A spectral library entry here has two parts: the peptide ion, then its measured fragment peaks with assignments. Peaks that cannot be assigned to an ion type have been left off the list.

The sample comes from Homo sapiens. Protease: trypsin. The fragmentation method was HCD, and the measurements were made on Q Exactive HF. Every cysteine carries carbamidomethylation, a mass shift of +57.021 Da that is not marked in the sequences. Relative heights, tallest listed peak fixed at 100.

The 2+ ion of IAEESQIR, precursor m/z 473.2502
157.133 58 a2+
158.092 11 y1-NH3+
173.092 9 int AE-CO
175.118 45 y1+
185.128 39 b2+
201.086 10 int AE
288.202 30 y2+
503.292 36 y4+
614.323 9 y5-H2O+
632.333 39 y5+
743.360 10 y6-H2O+
761.376 93 y6+
832.413 100 y7+
Reliability: 99%

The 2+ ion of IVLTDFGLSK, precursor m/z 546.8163
120.081 31 immonium F
129.102 28 y1-H2O+
130.086 14 y1-NH3+
147.112 17 y1+
185.164 100 a2+
213.159 47 b2+
258.143 20 int GLS
404.248 22 y4+
551.316 14 y5+
666.340 15 y6+
767.397 29 y7+
880.474 57 y8+
979.536 12 y9+
Reliability: 99%